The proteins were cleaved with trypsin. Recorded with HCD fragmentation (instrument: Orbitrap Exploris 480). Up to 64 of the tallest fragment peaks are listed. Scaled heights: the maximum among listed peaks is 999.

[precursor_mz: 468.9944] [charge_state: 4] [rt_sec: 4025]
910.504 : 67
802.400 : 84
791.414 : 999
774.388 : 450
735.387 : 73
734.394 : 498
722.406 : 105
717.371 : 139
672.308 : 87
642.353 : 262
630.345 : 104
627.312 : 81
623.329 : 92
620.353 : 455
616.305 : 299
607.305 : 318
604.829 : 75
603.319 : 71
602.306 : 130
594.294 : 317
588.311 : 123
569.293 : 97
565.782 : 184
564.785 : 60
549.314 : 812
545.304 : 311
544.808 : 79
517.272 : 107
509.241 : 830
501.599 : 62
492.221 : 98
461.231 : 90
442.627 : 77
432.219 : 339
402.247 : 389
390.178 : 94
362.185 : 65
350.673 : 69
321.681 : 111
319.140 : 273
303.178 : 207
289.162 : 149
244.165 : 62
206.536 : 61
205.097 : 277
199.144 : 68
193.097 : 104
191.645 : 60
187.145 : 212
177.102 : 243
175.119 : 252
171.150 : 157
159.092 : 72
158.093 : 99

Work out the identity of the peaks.
509.241,b8++
432.219,y3
607.305,b10-H2O++
545.304,y4
616.305,b10++
642.353,y5
175.119,y1
303.178,y2
565.782,b9++
321.681,y5++
158.093,y1-NH3

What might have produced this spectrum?
DYDRRPVDITPLEQR [0.99]

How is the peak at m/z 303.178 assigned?
The peak at m/z 303.178 belongs to y2, i.e. the last 2 residues (QR), charge 1+.

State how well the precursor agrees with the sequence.
The calculated value is m/z 468.9945, and the resulting error is -0.3 ppm.

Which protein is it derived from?
Coiled-coil domain-containing protein 90B, mitochondrial (Ccdc90b, Q8C3X2), residues 43 to 57.

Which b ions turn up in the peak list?
b8, b9 and b10.